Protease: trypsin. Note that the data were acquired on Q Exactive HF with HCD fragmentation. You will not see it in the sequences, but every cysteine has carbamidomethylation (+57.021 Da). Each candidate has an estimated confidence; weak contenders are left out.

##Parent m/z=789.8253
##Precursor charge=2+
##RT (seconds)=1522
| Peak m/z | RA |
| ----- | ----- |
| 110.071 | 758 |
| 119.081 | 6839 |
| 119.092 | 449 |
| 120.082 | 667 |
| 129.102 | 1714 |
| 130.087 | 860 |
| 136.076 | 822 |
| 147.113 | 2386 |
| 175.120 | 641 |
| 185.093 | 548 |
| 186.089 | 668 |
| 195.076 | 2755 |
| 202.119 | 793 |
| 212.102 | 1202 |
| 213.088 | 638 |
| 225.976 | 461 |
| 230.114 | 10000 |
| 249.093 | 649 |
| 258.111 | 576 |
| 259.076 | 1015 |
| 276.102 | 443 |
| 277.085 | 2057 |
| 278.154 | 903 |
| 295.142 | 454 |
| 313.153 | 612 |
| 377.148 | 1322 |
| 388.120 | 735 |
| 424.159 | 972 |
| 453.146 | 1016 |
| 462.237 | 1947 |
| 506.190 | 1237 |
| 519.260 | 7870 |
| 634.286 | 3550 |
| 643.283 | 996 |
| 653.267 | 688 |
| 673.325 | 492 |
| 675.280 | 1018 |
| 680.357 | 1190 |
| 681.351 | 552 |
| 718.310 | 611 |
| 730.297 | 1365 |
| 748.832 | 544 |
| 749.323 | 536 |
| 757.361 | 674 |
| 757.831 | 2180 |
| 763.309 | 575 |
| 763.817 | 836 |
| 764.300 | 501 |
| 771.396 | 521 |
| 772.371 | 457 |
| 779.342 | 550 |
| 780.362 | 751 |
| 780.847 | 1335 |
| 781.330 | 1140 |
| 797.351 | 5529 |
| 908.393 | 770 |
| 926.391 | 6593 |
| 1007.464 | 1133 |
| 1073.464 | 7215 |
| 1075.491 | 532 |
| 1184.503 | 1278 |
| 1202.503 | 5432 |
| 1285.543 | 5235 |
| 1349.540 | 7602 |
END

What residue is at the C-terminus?
Lysine, written K.

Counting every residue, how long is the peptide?
13 residues long.

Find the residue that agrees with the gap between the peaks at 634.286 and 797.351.
Gap 163.065: tyrosine (Y), residue mass 163.063.

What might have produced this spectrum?
TQM[Oxidation]EFEYDGPSMK
Estimated probability: 99%
Other candidates: n/a

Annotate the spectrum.
147.11 [y1], 278.15 [y2], 462.24 [y4], 519.26 [y5], 634.29 [y6], 797.35 [y7], 926.39 [y8], 1073.46 [y9], 1202.50 [y10], 1349.54 [y11], 675.28 [y11^2], 230.11 [b2], 377.15 [b3], 506.19 [b4], 653.27 [b5], 129.10 [y1-H2O], 130.09 [y1-NH3], 779.34 [y7-H2O], 908.39 [y8-H2O], 1184.50 [y10-H2O], 1285.54 [y11-CH4SO], 730.30 [y12-H2O^2], 212.10 [b2-H2O], 213.09 [b2-NH3], 313.15 [b3-CH4SO], 764.30 [b6-H2O], 202.12 [a2], 757.83 [precursor-CH4SO^2], 185.09 [internal-PS], 259.08 [internal-M[Oxidation]E-H2O], 276.10 [internal-QM[Oxidation]], 277.09 [internal-M[Oxidation]E], 120.08 [imm(F)], 136.08 [imm(Y)]